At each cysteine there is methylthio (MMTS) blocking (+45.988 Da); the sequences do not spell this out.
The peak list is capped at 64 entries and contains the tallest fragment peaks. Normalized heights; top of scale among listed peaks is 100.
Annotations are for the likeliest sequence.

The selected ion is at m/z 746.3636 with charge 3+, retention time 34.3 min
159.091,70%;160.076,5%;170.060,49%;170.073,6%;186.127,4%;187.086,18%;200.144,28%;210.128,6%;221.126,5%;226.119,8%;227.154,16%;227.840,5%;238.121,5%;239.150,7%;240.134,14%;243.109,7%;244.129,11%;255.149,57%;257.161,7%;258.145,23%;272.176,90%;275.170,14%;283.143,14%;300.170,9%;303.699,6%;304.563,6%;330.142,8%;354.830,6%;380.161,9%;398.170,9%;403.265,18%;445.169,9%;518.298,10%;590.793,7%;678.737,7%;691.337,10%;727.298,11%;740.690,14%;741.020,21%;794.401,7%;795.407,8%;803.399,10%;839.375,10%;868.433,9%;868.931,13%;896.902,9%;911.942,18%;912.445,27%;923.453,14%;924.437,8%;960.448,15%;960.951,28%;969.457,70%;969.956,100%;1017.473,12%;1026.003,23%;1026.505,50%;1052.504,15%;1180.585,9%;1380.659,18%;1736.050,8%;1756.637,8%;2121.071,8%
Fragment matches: y16 2+ 13C (969.956) | a2 (272.176) | imm(W) (159.091) | y16 2+ (969.457) | y17 2+ 13C (1026.505) | y16-NH3 2+ (960.951) | y15 2+ 13C (912.445) | y2-NH3 (258.145) | y17 2+ (1026.003) | precursor-NH3 3+ 13C (741.020) | y3 (403.265) | y15 2+ (911.942) | y11 (1380.659) | y8 (1052.504) | y16-H2O 2+ (960.448) | y2 (275.170) | precursor-NH3 3+ (740.690) | y7 (923.453) | y14 2+ 13C (868.931) | y17-NH3 2+ (1017.473) | b6-NH3 (727.298) | int(DK) (244.129) | y4 (518.298) | y14 2+ (868.433) | y9 (1180.585) | b2 (300.170) | int(DSNQ) (445.169) | int(SNQ) (330.142) | int(NQ) (243.109) | y6 (794.401) | y2-H2O (257.161) | y9 2+ (590.793)
Potential peptides:
  WLDSNQLAEKEEFEDKQK (prob. 0.99)
PTMs: none | Formula: C98H149N25O35 | Theoretical neutral mass: 2236.0648 Da | Mass error: +1.9 ppm | Explained intensity: 67% | Backbone bonds with an ion: 12 of 17 | Residues the ladder does not order: N5-L7, A8-E9, F13-E14, Q17-K18

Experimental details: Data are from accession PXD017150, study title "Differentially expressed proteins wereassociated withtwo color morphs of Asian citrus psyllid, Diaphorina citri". Material from Diaphorina citri was analysed. Whole psyllids cryoground, TCA/acetone precipitation, urea/TEAB resuspension, DTT reduction, MMTS alkylation, trypsin digestion, MCX SPE cleanup; LC-MS/MS on a Q Exactive. Peptides were generated by digestion with trypsin. For these measurements the instrument was Q Exactive.